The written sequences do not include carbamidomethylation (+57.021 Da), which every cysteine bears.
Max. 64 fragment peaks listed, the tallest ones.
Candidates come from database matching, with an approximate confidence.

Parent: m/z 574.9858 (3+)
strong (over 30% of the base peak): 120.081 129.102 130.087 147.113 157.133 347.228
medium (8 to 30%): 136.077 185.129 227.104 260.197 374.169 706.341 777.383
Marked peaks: immonium F at 120.081; y(1)-H2O at 129.102; y(1)-NH3 at 130.087; immonium Y at 136.077; y(1) at 147.113; a(2) at 157.133; b(2) at 185.129; PE internal at 227.104; y(2) at 260.197; y(3) at 347.228; PEF internal at 374.169; b(7) at 777.383
Peptide: IAASDRYIPEFLSLK, probability 0.90
Precursor mass error: +0.2 ppm
Matched intensity: 96%
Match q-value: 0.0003
Stretches of unproven order: I1-A2, A3-Y7, I8-L12

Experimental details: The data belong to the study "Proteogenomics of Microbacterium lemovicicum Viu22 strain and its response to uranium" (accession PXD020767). The sample material stems from Microbacterium sp. LEw-1055. Sample details: strain: Viu22. Peptides were generated by digestion with trypsin. Note that the instrument was Q Exactive HF.